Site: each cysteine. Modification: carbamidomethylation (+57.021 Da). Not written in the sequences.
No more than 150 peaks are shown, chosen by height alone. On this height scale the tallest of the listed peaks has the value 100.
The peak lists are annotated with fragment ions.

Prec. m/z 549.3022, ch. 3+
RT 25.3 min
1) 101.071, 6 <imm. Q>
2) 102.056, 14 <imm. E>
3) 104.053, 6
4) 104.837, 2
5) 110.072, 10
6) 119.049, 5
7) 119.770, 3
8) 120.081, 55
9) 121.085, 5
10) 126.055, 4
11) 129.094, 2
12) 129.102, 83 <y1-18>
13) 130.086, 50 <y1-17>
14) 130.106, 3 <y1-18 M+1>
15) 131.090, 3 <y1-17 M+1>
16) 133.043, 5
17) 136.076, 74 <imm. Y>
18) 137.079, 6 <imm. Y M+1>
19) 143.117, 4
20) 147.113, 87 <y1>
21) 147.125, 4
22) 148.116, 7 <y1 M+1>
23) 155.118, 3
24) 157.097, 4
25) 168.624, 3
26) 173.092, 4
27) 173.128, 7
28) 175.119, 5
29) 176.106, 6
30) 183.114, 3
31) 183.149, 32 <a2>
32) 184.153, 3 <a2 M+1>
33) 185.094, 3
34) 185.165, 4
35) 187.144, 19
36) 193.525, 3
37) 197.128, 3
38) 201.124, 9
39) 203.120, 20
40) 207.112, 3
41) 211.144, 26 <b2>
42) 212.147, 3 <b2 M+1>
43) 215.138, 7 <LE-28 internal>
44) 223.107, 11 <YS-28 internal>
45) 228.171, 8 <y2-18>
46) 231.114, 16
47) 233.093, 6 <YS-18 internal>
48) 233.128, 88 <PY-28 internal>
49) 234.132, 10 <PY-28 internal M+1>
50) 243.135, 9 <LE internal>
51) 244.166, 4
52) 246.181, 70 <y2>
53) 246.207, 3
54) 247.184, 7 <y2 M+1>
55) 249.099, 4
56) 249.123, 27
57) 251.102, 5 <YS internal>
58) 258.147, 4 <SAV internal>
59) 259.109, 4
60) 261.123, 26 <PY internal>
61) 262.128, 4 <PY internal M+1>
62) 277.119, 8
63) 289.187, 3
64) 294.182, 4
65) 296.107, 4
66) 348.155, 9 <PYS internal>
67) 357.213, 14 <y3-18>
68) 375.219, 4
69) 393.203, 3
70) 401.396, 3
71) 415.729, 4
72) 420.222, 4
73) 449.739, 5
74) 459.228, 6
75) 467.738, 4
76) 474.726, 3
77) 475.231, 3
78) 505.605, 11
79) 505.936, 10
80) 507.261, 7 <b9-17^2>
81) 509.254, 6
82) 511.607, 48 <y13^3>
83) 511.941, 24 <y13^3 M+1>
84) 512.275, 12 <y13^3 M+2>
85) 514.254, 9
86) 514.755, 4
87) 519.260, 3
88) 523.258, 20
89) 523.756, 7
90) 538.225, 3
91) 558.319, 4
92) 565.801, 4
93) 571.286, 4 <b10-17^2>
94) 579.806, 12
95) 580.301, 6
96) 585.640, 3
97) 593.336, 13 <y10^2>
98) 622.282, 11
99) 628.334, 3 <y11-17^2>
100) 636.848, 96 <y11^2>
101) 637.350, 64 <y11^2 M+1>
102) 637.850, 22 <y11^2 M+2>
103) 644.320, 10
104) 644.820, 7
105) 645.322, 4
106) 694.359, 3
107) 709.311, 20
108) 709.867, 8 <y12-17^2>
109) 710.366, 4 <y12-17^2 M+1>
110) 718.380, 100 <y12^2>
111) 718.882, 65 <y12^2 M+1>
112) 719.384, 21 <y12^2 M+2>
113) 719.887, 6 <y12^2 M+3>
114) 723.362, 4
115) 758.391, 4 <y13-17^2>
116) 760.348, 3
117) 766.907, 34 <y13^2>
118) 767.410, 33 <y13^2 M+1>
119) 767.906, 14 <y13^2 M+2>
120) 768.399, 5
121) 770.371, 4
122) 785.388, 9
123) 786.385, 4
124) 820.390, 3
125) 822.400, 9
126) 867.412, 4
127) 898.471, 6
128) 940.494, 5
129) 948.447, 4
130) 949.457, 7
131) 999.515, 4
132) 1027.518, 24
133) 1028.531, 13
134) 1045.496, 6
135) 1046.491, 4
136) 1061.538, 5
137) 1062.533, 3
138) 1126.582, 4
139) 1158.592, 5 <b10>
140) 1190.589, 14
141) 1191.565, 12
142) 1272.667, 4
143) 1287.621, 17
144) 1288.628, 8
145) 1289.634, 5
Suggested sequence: LPYSAVRNEQLEVK
Match confidence: high
Modifications: none
Matched intensity: 66%
Neutral mass: 1644.885 Da
Order not shown by the fragments: A5-Q10, L11-E12

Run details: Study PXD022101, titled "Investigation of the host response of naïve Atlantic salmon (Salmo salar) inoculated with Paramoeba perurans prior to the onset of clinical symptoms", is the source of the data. organism=Salmo salar. Cleavage enzyme: trypsin. How were the spectra acquired? On Q Exactive, using HCD.